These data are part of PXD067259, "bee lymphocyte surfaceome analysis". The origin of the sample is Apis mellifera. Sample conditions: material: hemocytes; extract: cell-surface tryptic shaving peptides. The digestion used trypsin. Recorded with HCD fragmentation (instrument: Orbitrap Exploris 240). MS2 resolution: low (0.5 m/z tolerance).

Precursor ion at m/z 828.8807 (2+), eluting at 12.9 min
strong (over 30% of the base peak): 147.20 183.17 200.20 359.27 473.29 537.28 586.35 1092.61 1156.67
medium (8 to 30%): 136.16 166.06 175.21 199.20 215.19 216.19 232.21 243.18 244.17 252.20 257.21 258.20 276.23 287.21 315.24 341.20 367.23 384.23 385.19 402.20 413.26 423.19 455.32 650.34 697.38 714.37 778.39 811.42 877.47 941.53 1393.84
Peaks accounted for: b2 200.20, b2-NH3 183.17, y4 537.28, a5 473.29, a10 1092.61, y1 147.20, y9 1156.67, y5 650.34, b4-NH3 385.19, b4 402.20, y3 423.19, y2-H2O 258.20, immonium Y 136.16, b3 287.21, y6 778.39, y7 941.53, b4-H2O 384.23, y2 276.23
Rank 1: AQSDVNTYQLNM[Oxidation]EK
P(correct): 0.99
Other contenders: nothing close
Mods: oxidation on M12
Monoisotopic mass: 1655.7461 Da
Matched intensity: 56%
Order not fixed by the main ion series: A1-Q2, N6-T7